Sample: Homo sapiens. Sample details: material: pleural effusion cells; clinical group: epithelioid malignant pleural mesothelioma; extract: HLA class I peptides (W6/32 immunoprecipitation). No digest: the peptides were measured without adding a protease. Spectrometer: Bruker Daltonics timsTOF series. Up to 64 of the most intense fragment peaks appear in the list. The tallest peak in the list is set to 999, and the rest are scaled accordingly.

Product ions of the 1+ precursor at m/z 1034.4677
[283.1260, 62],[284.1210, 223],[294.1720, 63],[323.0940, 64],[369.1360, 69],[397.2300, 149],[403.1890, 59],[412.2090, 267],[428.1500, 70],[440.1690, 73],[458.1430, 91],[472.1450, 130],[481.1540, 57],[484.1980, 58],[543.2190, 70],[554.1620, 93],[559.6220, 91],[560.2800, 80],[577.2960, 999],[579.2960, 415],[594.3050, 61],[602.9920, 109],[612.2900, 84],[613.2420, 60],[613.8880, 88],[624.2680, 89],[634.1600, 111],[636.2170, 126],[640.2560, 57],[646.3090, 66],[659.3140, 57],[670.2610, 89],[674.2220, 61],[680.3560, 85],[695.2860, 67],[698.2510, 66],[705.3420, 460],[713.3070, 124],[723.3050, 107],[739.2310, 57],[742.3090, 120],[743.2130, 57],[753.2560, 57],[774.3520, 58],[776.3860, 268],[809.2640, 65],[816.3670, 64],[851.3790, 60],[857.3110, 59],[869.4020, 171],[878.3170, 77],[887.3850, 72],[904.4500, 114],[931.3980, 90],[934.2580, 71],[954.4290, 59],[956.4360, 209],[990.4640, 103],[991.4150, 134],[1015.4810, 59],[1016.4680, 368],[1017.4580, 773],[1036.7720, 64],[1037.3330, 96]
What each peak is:
294.1720  y2
577.2960  y5
705.3420  y7
776.3860  y8
670.2610  b7
869.4020  b9
560.2800  y5-NH3
887.3850  y9-H2O
440.1690  b5-H2O
723.3050  b8-H2O
851.3790  b9-H2O
1016.4680  precursor-H2O
1017.4580  precursor-NH3
284.1210  internal APD
412.2090  internal PDAK
Top hit: EEAGAPDAKF 99%
Bond coverage: 6 of 9
Source protein: Arf-GAP with GTPase, ANK repeat and PH domain-containing protein 2 (AGAP2, Q99490)
Neutral mass: 1033.460 Da
Order taken from the database: G4-A5, P6-D7